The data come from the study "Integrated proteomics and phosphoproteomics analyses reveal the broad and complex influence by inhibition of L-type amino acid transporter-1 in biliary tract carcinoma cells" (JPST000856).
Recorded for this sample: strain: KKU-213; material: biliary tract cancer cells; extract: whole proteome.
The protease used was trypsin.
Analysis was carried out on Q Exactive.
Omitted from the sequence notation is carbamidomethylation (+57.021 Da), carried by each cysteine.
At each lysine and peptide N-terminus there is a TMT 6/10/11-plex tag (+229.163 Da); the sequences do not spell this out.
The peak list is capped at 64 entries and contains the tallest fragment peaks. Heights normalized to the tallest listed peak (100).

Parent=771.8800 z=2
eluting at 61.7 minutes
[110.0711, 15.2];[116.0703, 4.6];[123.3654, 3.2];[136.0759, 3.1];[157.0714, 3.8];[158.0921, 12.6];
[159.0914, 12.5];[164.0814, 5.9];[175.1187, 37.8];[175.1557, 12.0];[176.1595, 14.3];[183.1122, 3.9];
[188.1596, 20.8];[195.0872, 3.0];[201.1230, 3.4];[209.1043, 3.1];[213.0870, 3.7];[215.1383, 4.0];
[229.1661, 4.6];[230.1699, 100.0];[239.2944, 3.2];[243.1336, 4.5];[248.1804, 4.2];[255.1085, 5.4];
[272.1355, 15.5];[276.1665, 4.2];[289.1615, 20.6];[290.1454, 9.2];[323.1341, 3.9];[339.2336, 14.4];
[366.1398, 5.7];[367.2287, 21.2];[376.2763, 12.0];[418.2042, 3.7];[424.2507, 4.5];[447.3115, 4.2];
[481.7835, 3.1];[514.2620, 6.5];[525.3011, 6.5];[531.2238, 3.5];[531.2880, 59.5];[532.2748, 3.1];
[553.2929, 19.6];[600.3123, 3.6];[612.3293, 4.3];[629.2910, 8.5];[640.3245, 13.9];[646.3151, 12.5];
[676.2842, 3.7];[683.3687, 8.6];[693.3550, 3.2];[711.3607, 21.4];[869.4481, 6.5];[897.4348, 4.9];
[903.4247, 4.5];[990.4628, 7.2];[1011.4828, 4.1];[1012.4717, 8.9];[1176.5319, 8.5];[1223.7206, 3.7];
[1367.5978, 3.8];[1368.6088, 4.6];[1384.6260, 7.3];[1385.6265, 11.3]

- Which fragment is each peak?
  y1 +R 175.1187; y2 +N 289.1615; y3 +E 418.2042; y4 +L 531.2880; y5 +N[Deamidated] 646.3151; y7 +AW 903.4247; y8 +S 990.4628; y10 +GE 1176.5319; b1 +H 367.2287; b2 +G 424.2507; b3 +E 553.2929; b4 +S 640.3245; b5 +A 711.3607; b6 +W 897.4348; b7 +N[Deamidated] 1012.4717; y1-NH3 158.0921; y2-NH3 272.1355; y4-NH3 514.2620; y5-NH3 629.2910; b5-H2O 693.3550; a1 339.2336; a3 525.3011; a4 612.3293; a5 683.3687; a6 869.4481; internal LE-CO 215.1383; internal LE 243.1336; imm H 110.0711; imm W 159.0914; tag ion 230.1699

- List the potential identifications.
  HGESAWN[Deamidated]LENR
Probability: 0.98

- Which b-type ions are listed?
  b1, b2, b3, b4, b5, b6 and b7.

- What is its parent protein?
  Phosphoglycerate mutase 1 (PGAM1, P18669), residues 11 to 21.